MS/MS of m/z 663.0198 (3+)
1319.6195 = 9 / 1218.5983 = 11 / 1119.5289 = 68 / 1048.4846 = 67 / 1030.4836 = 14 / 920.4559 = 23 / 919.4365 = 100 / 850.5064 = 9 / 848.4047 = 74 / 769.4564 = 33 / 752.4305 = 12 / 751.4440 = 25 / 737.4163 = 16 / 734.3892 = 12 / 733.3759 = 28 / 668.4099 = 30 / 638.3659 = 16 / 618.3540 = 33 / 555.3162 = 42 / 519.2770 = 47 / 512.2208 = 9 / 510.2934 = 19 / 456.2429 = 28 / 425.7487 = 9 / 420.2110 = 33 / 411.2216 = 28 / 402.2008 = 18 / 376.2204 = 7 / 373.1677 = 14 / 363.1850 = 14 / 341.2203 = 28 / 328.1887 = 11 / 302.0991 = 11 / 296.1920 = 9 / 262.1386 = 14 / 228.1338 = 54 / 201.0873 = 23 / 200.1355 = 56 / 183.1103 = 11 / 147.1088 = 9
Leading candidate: NLLDVITVAEADDVVGTDK - very strong, 99%
Mods: none | Elemental formula: C85H143N21O33 | Share of listed intensity explained: 83% | Cleavages seen: 16 of 18 | Precursor neutral mass: 1986.038 Da
Matched peaks: 919.44 -> y9 | 848.40 -> y8 | 1119.53 -> y11 | 1048.48 -> y10 | 200.14 -> a2 | 228.13 -> b2 | 519.28 -> y5 | 555.32 -> b5 | 420.21 -> y4 | 618.35 -> y6 | 769.46 -> b7 | 668.41 -> b6 | 456.24 -> b4 | 733.38 -> y7 | 341.22 -> b3 | 751.44 -> b7-H2O | 201.09 -> int(AE) | 402.20 -> y4-H2O | 1030.48 -> y10-H2O | 262.14 -> y2 | 363.19 -> y3 | 752.43 -> b7-NH3 | 302.10 -> int(ADD) | 328.19 -> int(LDV) | 1218.60 -> y12 | 850.51 -> b8-H2O | 1319.62 -> y13

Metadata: The biological source of the sample is Chlamydomonas reinhardtii. The protease used was trypsin. Instrument of acquisition: TripleTOF 5600.